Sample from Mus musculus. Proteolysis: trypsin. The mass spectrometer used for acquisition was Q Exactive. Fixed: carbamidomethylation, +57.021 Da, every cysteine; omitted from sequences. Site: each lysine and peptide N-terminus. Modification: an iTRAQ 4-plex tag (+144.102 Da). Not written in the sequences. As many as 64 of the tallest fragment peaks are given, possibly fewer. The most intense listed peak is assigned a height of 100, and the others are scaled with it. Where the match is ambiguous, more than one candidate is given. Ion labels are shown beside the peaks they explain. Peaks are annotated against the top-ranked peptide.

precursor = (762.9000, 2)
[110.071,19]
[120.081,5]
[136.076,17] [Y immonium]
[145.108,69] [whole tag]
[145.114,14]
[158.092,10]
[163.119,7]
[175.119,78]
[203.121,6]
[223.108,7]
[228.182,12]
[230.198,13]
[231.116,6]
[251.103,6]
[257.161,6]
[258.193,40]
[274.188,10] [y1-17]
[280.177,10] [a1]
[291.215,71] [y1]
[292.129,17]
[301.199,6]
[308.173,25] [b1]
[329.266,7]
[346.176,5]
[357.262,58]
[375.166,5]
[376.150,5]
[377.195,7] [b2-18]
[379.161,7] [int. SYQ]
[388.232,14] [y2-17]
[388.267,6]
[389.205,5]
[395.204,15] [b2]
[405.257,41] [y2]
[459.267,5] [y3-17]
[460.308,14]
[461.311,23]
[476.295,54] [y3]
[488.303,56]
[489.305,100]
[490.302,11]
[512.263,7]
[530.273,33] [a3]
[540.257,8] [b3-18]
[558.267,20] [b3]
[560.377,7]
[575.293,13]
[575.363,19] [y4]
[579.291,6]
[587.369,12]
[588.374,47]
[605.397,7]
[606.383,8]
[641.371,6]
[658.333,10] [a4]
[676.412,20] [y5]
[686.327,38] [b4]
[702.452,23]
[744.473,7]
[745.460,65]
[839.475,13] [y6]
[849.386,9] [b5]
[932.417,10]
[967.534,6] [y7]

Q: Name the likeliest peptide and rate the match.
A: YSYQYTVANK
Match probability: 99%